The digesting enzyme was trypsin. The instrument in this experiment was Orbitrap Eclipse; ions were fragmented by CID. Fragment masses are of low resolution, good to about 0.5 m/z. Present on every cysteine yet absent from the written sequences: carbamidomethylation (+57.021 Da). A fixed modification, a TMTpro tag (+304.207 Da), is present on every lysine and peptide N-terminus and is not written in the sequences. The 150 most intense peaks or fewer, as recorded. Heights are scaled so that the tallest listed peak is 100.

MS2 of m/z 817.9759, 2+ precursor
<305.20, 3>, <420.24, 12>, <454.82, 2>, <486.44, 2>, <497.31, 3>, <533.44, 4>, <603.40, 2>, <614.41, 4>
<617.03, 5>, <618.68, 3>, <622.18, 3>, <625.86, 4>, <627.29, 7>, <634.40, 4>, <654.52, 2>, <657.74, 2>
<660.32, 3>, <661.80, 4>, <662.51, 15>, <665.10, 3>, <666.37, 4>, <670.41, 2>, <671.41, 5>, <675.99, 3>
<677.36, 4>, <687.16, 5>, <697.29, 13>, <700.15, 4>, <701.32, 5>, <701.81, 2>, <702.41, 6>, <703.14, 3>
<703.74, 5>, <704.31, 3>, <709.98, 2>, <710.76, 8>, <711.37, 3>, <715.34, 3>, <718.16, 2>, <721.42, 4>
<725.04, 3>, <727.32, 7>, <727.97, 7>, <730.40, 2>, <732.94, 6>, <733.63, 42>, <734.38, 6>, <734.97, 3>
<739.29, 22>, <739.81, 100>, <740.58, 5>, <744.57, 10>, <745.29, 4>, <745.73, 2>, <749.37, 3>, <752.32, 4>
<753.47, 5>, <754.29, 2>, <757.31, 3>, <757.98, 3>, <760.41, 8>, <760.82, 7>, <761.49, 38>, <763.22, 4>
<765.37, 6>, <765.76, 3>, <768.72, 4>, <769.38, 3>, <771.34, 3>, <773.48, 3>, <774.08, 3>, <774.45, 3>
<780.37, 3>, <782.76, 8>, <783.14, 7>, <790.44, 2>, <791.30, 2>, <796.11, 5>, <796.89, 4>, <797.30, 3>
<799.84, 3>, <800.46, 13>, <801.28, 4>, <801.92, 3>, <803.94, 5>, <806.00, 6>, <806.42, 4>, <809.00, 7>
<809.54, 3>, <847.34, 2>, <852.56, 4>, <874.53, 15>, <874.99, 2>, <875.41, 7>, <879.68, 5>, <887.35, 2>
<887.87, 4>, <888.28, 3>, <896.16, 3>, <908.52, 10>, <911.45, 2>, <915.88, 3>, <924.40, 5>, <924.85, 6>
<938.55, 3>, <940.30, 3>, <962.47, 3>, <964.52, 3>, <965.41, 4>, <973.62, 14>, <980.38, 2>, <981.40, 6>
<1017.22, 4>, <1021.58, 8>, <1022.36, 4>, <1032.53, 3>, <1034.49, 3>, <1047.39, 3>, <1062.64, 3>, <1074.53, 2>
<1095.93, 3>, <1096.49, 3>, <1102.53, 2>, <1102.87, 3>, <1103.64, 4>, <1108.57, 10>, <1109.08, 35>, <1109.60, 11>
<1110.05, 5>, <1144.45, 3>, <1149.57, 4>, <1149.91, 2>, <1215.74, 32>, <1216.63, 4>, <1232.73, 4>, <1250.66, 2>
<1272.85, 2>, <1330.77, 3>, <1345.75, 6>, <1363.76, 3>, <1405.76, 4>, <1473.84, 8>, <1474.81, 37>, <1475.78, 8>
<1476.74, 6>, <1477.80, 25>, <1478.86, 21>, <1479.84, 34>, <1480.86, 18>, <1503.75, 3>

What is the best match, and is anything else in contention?
DLEVFLQTLPR
Match probability: 99%
Also possible: none found

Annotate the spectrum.
mz,ion
761.49,b(4)
1215.74,y(10)
874.53,y(7)
662.51,b(3)
973.62,y(8)
420.24,b(1)
908.52,b(5)
1021.58,b(6)
1345.75,b(9)-H2O
1232.73,b(8)-H2O
614.41,y(5)
634.40,a(3)
1216.63,y(10) M+1
1149.57,b(7)
533.44,b(2)
1363.76,b(9)
1250.66,b(8)

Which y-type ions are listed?
y5, y7, y8 and y10.